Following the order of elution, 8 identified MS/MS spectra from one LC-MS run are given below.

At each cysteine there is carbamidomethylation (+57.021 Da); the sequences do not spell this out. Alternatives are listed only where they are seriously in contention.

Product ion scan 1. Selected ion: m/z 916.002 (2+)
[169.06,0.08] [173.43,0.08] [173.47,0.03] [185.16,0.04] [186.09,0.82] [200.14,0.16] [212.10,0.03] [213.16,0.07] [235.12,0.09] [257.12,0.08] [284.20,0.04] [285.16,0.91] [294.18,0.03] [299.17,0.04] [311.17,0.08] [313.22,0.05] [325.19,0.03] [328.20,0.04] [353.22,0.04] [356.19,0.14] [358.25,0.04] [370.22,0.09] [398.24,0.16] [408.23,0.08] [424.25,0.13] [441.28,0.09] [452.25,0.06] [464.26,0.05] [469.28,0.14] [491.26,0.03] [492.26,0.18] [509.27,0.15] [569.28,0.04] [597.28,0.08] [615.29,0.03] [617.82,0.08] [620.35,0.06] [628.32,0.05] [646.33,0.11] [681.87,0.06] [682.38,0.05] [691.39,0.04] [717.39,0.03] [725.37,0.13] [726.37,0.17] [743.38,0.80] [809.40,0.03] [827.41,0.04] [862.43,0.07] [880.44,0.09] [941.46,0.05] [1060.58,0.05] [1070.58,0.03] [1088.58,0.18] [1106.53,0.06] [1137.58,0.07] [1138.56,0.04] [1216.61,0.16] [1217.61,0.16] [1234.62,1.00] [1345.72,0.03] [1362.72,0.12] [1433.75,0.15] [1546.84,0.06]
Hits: {"GQVLAKPGSIHPHTNFK": "99%"}
Fragment assignments:
- y11+, 1234.62
- b3+, 285.16
- b2+, 186.09
- y6+, 743.38
- int(PGSIH), 492.26
- y6-NH3+, 726.37
- y11-NH3+, 1217.61
- y11-H2O+, 1216.61
- int(AK), 200.14
- b4+, 398.24
- y4+, 509.27
- y13+, 1433.75
- b5+, 469.28
- y6-H2O+, 725.37
- y12+, 1362.72
- y5+, 646.33
- a5+, 441.28
- int(HP), 235.12
- y7+, 880.44
- y3+, 408.23
- y11++, 617.82
- b2-NH3+, 169.06
- int(VL), 213.16
- y10+, 1137.58
- y7-H2O+, 862.43
- b5-NH3+, 452.25
- y14+, 1546.84
- y12++, 681.87
- int(LAK), 313.22
- y5-H2O+, 628.32
- int(VLA), 284.20
- int(VL-CO), 185.16
- y13++, 717.39
- y4-H2O+, 491.26
- y12-NH3+, 1345.72
- y2+, 294.18

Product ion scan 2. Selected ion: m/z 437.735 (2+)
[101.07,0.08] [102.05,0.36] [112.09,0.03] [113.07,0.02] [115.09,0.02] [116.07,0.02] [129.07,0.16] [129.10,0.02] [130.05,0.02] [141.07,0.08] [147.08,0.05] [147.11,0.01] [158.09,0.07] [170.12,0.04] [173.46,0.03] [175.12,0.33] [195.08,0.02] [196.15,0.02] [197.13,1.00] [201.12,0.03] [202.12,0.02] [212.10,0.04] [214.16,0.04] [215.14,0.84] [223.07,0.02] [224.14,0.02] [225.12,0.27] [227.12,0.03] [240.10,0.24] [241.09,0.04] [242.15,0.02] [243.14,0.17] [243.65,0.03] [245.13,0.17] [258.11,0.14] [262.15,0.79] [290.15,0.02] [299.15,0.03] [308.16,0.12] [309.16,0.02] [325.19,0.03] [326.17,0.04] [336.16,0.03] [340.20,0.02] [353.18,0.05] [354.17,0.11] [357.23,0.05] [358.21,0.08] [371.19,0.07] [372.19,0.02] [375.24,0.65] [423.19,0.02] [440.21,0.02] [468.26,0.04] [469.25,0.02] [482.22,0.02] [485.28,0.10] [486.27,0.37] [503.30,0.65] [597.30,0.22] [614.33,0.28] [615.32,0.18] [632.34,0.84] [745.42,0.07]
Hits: {"ELEQLSR": "99%"}
Fragment assignments:
- a2+, 215.14
- y5+, 632.34
- y2+, 262.15
- y4+, 503.30
- y3+, 375.24
- y4-NH3+, 486.27
- a1+, 102.05
- y1+, 175.12
- y5-H2O+, 614.33
- b2-H2O+, 225.12
- int(EQ-H2O), 240.10
- y2-NH3+, 245.13
- int(EQ), 258.11
- y5-NH3++, 308.16
- b3-H2O+, 354.17
- y4-H2O+, 485.28
- y3-NH3+, 358.21
- imm(Q), 101.07
- y1-NH3+, 158.09
- int(LEQ), 371.19
- y6+, 745.42
- int(LEQ-H2O), 353.18
- y3-H2O+, 357.23
- int(QL-CO), 214.16
- int(LS), 201.12
- imm(R-NH3), 112.09
- int(QL), 242.15
- b4-H2O+, 482.22

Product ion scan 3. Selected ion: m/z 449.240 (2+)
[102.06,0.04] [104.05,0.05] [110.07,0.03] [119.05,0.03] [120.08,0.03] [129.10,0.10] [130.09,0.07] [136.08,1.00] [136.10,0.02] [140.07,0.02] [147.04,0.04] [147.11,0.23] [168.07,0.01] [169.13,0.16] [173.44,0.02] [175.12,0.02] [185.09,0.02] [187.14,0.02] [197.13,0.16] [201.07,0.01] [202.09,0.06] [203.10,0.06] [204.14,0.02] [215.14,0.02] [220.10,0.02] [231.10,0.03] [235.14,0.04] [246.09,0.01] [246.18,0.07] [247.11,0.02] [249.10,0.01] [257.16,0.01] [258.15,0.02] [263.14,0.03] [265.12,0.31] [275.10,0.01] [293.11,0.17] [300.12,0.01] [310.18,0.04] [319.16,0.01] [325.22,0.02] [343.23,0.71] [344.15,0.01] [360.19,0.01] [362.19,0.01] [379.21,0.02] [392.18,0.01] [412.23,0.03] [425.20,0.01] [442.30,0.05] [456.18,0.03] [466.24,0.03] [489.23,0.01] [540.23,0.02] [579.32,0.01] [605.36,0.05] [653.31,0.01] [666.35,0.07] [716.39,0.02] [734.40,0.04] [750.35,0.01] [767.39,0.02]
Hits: {"YEYVPVK": "99%"}
Fragment assignments:
- imm(Y), 136.08
- y3+, 343.23
- a2+, 265.12
- y1+, 147.11
- b2+, 293.11
- int(VP), 197.13
- int(VP-CO), 169.13
- y1-H2O+, 129.10
- y1-NH3+, 130.09
- y2+, 246.18
- y5+, 605.36
- y4+, 442.30
- y6+, 734.40
- int(YV-CO), 235.14
- imm(E), 102.06
- int(YV), 263.14
- b3+, 456.18
- y3-H2O+, 325.22
- y6-H2O+, 716.39
- int(YVP), 360.19
- int(EYV), 392.18
- b2-H2O+, 275.10

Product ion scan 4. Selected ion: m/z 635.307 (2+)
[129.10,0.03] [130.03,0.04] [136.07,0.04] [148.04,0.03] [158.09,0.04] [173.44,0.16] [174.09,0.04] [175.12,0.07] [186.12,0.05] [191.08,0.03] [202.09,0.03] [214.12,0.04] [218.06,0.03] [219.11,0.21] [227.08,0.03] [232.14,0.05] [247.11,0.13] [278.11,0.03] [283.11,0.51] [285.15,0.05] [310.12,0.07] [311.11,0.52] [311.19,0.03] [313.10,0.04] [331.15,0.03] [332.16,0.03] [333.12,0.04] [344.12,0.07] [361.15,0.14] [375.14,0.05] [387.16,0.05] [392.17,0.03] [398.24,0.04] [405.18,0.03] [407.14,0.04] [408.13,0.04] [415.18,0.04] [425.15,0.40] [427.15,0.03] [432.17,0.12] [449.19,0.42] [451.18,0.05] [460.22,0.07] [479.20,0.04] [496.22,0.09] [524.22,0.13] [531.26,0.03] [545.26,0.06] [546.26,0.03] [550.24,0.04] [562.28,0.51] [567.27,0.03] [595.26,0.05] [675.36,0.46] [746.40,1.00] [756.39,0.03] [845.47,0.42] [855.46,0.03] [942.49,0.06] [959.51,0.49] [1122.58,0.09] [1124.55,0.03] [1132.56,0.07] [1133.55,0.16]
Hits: {"M(+15.99)YNVAIIGCGR": "99%"}
Fragment assignments:
- y7+, 746.40
- b2+, 311.11
- a2+, 283.11
- y5+, 562.28
- y9+, 959.51
- y6+, 675.36
- y4+, 449.19
- y8+, 845.47
- b3+, 425.15
- b3-CH4SO+, 361.15
- b2-CH4SO+, 247.11
- b4+, 524.22
- y10+, 1122.58
- a4+, 496.22
- y1+, 175.12
- b4-CH4SO+, 460.22
- y9-NH3+, 942.49
- y2+, 232.14
- int(NV-CO), 186.12
- y3-NH3+, 375.14
- b5+, 595.26
- int(NVA), 285.15
- b3-H2O+, 407.14
- imm(Y), 136.07
- int(NV), 214.12
- y1-NH3+, 158.09
- int(NVAI), 398.24
- b3-NH3+, 408.13
- int(IGC), 331.15
- int(YN), 278.11
- y3+, 392.17
- int(GC), 218.06
- b5-CH4SO+, 531.26

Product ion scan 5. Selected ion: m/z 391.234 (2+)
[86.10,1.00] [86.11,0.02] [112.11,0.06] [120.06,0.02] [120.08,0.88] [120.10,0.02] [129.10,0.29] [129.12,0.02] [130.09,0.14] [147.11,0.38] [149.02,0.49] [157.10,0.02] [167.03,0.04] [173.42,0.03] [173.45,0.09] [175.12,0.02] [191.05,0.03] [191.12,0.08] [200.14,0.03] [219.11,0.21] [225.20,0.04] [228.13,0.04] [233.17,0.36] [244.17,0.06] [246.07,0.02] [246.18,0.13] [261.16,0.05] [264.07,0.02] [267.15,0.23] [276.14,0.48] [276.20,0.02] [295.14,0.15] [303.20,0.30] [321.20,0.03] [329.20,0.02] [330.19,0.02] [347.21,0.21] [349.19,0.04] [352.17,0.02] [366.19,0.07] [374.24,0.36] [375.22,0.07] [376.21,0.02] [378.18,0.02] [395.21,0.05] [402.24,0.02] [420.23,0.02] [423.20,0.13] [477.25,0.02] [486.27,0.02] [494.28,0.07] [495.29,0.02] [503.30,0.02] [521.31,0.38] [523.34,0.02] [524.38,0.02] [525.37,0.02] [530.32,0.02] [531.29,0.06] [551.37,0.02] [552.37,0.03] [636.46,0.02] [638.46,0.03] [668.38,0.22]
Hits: {"IFFAGVK": "99%"}
Fragment assignments:
- imm(L/I), 86.10
- imm(F), 120.08
- int(FAG), 276.14
- y1+, 147.11
- y5+, 521.31
- y4+, 374.24
- a2+, 233.17
- y3+, 303.20
- y1-H2O+, 129.10
- int(FF-CO), 267.15
- y6+, 668.38
- int(FA), 219.11
- int(FF), 295.14
- y1-NH3+, 130.09
- y2+, 246.18
- int(FFAG), 423.20
- int(FA-CO), 191.12
- int(FFA), 366.19
- b2+, 261.16
- int(AGV), 228.13
- int(GV), 157.10

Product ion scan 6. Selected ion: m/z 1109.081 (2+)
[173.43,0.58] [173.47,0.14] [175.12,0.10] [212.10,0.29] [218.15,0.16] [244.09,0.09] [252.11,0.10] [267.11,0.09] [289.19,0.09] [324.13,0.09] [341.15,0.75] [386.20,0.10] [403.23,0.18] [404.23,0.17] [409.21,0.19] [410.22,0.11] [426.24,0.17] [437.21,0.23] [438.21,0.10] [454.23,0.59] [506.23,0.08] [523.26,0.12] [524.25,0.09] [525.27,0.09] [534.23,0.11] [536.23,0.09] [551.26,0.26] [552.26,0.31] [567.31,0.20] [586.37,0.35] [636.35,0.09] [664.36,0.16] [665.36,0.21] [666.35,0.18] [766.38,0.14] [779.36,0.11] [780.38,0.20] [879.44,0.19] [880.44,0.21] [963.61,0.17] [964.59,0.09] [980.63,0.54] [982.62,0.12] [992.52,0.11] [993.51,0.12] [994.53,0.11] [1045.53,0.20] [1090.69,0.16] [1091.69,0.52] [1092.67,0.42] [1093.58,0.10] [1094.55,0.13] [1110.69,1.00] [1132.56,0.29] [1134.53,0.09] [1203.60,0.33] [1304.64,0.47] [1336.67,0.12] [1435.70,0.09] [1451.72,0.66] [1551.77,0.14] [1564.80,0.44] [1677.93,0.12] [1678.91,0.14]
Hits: {"AKPNEIIFTASGSEADNLAIR": "90%"}
Fragment assignments:
- int(PNE), 341.15
- y14+, 1451.72
- int(PNEI), 454.23
- y13+, 1304.64
- y15+, 1564.80
- y5+, 586.37
- y12+, 1203.60
- y11+, 1132.56
- int(PNEII), 567.31
- y10+, 1045.53
- y10++, 523.26
- y1+, 175.12
- b6-NH3+, 636.35

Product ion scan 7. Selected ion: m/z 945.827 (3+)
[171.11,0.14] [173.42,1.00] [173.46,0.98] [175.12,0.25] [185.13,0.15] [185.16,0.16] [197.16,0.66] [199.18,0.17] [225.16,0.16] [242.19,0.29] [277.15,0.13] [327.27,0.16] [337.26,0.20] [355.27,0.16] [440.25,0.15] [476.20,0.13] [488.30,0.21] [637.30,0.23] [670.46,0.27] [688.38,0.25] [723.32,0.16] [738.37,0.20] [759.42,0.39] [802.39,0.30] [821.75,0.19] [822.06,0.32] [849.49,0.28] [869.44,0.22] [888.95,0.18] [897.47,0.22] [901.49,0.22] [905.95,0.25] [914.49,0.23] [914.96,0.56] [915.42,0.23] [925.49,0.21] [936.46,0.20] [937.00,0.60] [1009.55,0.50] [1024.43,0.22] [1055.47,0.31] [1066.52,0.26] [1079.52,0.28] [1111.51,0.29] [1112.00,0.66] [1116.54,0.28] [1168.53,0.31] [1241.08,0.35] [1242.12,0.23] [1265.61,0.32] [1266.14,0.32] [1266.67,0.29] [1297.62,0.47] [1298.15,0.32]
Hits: {"KIISYVSEDRPM(+15.99)YIDIHAAEDLIK": "90%"}
Fragment assignments:
- y9+, 1009.55
- y22++, 1297.62
- y7+, 759.42
- y21++, 1241.08
- b2+, 242.19
- y18++, 1066.52
- y6+, 688.38
- y4+, 488.30
- b3-H2O+, 337.26
- b2-NH3+, 225.16
- b3+, 355.27
- a3+, 327.27

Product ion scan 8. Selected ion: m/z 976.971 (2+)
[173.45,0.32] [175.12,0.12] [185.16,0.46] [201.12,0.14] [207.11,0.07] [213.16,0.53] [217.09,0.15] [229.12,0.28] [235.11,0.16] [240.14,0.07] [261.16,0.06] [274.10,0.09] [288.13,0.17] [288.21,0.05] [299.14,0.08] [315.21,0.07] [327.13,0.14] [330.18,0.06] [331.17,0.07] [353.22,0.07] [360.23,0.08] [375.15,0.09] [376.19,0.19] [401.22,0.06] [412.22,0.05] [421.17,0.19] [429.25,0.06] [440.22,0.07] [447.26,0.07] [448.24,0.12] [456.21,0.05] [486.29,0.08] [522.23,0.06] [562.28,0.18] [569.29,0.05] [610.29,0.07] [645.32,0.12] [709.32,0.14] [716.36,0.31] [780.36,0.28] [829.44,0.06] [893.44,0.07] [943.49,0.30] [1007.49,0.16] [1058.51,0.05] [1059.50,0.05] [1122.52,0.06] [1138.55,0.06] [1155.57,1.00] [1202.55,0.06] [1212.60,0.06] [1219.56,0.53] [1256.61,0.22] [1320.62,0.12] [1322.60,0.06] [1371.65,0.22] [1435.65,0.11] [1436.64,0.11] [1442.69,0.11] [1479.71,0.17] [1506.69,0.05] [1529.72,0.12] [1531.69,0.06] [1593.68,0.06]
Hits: {"VLFSADTPDNIAM(+15.99)NCIR": "90%"}
Fragment assignments:
- b11-H2O+, 1155.57
- b2+, 213.16
- y10+, 1219.56
- a2+, 185.16
- b7-H2O+, 716.36
- y8-CH4SO+, 943.49
- y6+, 780.36
- y12-CH4SO+, 1371.65
- y11-CH4SO+, 1256.61
- int(FSAD), 421.17
- y4+, 562.28
- int(FS), 235.11
- y8+, 1007.49
- y5+, 709.32
- int(PDN), 327.13
- y14-CH4SO+, 1529.72
- y1+, 175.12
- y11+, 1320.62
- y5-CH4SO+, 645.32
- y3+, 448.24
- y12+ iso1, 1436.64
- y12+, 1435.65
- y13-CH4SO+, 1442.69
- int(SAD), 274.10
- int(SADT), 375.15
- b3+, 360.23
- int(FS-CO), 207.11
- y10++, 610.29
- y7+, 893.44
- int(PDNI), 440.22
- b4+, 447.26
- y10-NH3+, 1202.55
- y9+, 1122.52
- y13+, 1506.69
- y9-CH4SO+, 1058.51
- y2+, 288.21

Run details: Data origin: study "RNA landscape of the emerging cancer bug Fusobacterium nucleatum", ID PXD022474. Sample species: Fusobacterium nucleatum subsp. nucleatum ATCC 23726. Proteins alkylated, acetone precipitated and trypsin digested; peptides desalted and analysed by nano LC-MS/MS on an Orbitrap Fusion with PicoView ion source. Sample conditions: strain: ATCC 23726. The proteins underwent trypsin digestion. The fragmentation method was HCD, and the measurements were made on Orbitrap Fusion.